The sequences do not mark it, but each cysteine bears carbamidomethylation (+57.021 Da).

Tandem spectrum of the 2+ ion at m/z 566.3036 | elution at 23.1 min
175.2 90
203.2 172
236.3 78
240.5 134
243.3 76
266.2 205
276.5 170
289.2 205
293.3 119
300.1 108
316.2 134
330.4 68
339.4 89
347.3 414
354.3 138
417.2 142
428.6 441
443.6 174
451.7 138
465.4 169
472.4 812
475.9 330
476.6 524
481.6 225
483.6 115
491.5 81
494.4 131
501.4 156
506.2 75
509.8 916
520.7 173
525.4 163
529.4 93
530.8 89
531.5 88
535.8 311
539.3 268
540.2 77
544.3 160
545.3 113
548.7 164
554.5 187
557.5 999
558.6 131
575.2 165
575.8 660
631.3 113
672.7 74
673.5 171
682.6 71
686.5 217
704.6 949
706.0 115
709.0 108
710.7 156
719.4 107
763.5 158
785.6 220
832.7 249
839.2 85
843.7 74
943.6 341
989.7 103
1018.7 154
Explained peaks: 175.2 [y1]; 276.5 [y2]; 347.3 [y3]; 476.6 [y4]; 704.6 [y6]; 832.7 [y7]; 417.2 [y7²⁺]; 481.6 [y8²⁺]; 1018.7 [y9]; 509.8 [y9²⁺]; 428.6 [b4]; 785.6 [b7]; 330.4 [y3-NH3]; 686.5 [y6-H2O]
Interpretation: LGEKEVEATR, 99%
Mods: none
Monoisotopic mass: 1130.5932 Da
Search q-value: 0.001
Measured neutral mass: 1130.593 Da

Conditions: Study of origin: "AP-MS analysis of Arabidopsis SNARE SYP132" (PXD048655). The biological source of the sample is Arabidopsis thaliana. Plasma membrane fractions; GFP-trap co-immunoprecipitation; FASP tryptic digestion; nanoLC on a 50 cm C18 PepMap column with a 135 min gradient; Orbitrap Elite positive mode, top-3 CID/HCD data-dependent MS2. Sample details: material: plasma membrane fraction, GFP-trap co-immunoprecipitate. enzyme=trypsin. For these measurements the instrument was LTQ Orbitrap Elite and fragmentation was done by CID. Fragment masses are of low resolution, good to about 0.5 m/z.